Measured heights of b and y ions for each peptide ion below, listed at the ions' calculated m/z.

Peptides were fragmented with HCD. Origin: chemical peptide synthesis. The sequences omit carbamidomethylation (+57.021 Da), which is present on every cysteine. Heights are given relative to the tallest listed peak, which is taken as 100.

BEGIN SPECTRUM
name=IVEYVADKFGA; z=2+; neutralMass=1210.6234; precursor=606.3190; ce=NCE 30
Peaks
(147.076 10) y2
(213.160 100) b2
(294.145 5) y3
(342.202 55) b3
(354.190 4) y7²⁺
(422.240 24) y4
(435.721 1) y8²⁺
(505.266 18) b4
(537.267 33) y5
(604.334 5) b5
(608.304 84) y6
(675.371 1) b6
(707.372 52) y7
(790.398 1) b7
(870.436 42) y8
(999.478 56) y9
(1065.562 4) b9
(1098.547 9) y10
END SPECTRUM

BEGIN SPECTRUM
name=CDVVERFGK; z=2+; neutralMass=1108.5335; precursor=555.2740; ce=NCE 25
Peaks
(147.113 15) y1
(204.134 14) y2
(276.065 99) b2
(351.203 11) y3
(368.211 2) y6²⁺
(375.133 82) b3
(380.176 1) b6²⁺
(417.745 38) y7²⁺
(453.711 1) b7²⁺
(474.202 14) b4
(475.259 7) y8²⁺
(482.221 5) b8²⁺
(507.304 29) y4
(603.244 6) b5
(636.346 68) y5
(735.415 100) y6
(759.345 10) b6
(834.483 68) y7
(906.414 9) b7
(949.510 15) y8
(963.435 15) b8
END SPECTRUM